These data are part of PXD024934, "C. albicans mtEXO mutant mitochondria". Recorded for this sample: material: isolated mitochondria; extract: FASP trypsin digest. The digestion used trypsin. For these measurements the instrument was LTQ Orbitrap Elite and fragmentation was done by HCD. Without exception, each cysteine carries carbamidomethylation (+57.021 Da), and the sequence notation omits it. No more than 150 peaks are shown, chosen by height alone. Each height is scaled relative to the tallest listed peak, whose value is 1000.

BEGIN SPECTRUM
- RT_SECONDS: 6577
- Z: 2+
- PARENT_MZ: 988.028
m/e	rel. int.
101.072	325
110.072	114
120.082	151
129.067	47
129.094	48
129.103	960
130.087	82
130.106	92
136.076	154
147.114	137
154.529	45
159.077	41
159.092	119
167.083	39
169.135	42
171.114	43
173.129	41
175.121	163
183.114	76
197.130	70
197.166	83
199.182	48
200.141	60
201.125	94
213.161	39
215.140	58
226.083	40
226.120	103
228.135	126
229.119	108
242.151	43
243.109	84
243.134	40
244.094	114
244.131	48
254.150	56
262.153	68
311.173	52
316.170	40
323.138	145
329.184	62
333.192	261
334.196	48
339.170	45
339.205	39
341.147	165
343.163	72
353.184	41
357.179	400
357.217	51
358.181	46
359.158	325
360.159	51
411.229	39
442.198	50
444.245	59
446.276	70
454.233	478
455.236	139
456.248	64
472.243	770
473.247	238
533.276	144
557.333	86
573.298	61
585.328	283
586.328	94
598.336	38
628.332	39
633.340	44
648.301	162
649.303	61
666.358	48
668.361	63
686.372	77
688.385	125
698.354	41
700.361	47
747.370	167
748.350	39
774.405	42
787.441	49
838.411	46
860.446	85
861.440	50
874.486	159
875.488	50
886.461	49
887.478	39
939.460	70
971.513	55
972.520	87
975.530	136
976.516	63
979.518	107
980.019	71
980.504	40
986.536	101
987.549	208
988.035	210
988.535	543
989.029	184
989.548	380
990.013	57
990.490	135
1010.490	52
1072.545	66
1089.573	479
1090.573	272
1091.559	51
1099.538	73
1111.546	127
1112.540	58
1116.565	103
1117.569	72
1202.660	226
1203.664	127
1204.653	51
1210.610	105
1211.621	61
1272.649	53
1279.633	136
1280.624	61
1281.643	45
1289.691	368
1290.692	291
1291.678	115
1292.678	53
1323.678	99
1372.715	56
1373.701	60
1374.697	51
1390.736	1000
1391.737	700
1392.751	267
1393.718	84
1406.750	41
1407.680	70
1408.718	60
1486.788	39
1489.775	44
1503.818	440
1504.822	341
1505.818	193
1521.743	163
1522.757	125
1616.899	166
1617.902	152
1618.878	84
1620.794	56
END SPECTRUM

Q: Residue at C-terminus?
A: The residue is arginine (R).

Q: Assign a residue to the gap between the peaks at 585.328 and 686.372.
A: Gap of 101.044 observed, consistent with residue mass 101.048 for threonine (T).

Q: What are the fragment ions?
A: 175.121 (y1) | 262.153 (y2) | 333.192 (y3) | 446.276 (y4) | 688.385 (y6) | 787.441 (y7) | 874.486 (y8) | 975.530 (y9) | 1089.573 (y10) | 1202.660 (y11) | 1289.691 (y12) | 1390.736 (y13) | 1503.818 (y14) | 1616.899 (y15) | 359.158 (b3) | 472.243 (b4) | 585.328 (b5) | 686.372 (b6) | 1072.545 (y10-NH3) | 1272.649 (y12-NH3) | 1372.715 (y13-H2O) | 1373.701 (y13-NH3) | 1486.788 (y14-NH3) | 341.147 (b3-H2O) | 454.233 (b4-H2O) | 668.361 (b6-H2O) | 444.245 (a4) | 557.333 (a5) | 979.518 (prec-NH3^2+) | 988.035 (prec^2+) | 159.077 (internal AS) | 173.129 (internal SI-CO) | 183.114 (internal SI-H2O) | 197.130 (internal IT-H2O) | 200.141 (internal IN-CO) | 201.125 (internal SI) | 215.140 (internal IT) | 228.135 (internal IN) | 242.151 (internal QL) | 243.109 (internal NQ) | 244.131 (internal DK) | 311.173 (internal INT-H2O) | 329.184 (internal INT) | 357.217 (internal DKL) | 101.072 (immonium Q) | 334.196 (y3 iso1) | 360.159 (b3 iso1) | 455.236 (b4-H2O iso1) | 473.247 (b4 iso1) | 586.328 (b5 iso1) | 875.488 (y8 iso1) | 980.019 (prec-NH3^2+ iso1) | 1090.573 (y10 iso1) | 1203.664 (y11 iso1) | 1290.692 (y12 iso1) | 1374.697 (y13-NH3 iso1) | 1391.737 (y13 iso1) | 1392.751 (y13 iso2) | 1504.822 (y14 iso1) | 1505.818 (y14 iso2) | 1617.902 (y15 iso1)

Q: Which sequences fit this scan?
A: DDKLITSINTSVNQLASR
Assignment confidence: confident
Probable second peptide in the scan: IDQVNQYQQIVDAEWK, 2+, precursor 988.99. Ions: 147.114 (y1) | 229.119 (b2) | 357.179 (b3) | 456.248 (b4) | 533.276 (y4) | 648.301 (y5) | 698.354 (b6) | 747.370 (y6) | 1279.633 (y10) | 1521.743 (y12)